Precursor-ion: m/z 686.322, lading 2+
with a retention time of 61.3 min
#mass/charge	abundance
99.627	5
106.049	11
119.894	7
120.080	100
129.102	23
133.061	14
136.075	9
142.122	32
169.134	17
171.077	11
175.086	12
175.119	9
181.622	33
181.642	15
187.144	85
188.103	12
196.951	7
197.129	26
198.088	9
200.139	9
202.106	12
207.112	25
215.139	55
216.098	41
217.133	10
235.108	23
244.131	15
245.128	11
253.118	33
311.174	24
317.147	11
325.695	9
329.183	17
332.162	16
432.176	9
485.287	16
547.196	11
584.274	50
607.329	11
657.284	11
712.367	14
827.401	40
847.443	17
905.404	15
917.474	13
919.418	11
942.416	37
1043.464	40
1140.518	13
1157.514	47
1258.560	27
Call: ITNTDDKPFSFS
Reliability: 99%
Also possible: nothing close
Molecular formula: C61H90N14O22
Calculated mass: 1370.6354 Da
Intensity explained: 67%
Cleavages seen: 9 of 11
Cleavage: one end was not made by the enzyme
Residues whose order the peaks leave open: P8-S10
Explained peaks:
imm. F 120.080
a2 187.144
b2 215.139
y5 584.274
y10 1157.514
internal-TN 216.098
y9 1043.464
y7 827.401
y8 942.416
y2 253.118
y11 1258.560
b2-H2O 197.129
b3-H2O 311.174
y2-H2O 235.108
b3 329.183
internal-PFS 332.162
internal-DK 244.131
y6 712.367
internal-TN-CO 188.103
y1 106.049
internal-PF 245.128
internal-TNT 317.147
internal-PF-CO 217.133
internal-TNTD 432.176
internal-TN-H2O 198.088

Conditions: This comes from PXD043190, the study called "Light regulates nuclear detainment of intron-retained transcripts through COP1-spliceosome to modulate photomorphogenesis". The sample analysed here came from Arabidopsis thaliana. Sample details: genotype: DCS2 overexpression (YFP tag); treatment: immunoprecipitation bait DCS2 (YFP tag). Proteins were digested with trypsin. Spectra from Orbitrap Fusion, fragmentation method HCD.